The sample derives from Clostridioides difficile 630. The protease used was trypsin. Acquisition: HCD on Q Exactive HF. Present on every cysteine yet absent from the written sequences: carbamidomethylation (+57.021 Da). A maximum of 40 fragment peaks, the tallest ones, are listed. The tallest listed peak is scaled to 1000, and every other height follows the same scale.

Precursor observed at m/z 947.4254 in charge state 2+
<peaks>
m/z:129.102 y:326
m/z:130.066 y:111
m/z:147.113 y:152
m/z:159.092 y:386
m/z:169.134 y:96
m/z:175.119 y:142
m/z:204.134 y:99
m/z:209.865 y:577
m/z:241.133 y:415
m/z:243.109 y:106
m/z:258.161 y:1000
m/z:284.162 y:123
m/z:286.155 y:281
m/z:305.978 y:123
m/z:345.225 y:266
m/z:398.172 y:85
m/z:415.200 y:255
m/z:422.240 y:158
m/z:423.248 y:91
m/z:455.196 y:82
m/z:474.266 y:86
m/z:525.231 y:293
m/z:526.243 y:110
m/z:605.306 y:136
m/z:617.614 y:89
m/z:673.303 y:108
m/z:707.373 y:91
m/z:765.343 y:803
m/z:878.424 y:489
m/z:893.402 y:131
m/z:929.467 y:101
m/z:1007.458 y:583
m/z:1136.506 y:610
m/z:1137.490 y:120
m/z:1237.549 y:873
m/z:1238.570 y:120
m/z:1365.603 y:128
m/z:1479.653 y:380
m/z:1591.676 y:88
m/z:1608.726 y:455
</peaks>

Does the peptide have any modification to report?
Modifications to report: none.

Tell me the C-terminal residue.
Arginine (R)

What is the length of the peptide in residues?
Length: 15 residues.

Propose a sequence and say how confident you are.
WVENQTEEICMEAVR
Posterior probability: 0.99
Runners-up: none close

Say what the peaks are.
159.092,Imm-W
175.119,y1
243.109,int. NQ
258.161,a2
286.155,b2
345.225,y3
415.200,b3
474.266,y4
605.306,y5
765.343,y6
878.424,y7
1007.458,y8
1136.506,y9
1237.549,y10
1365.603,y11
1479.653,y12
1591.676,y13-NH3

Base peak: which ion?
The peak at m/z 258.161 comes from a2, that is, the first 2 residues (WV), charge 1+, minus CO.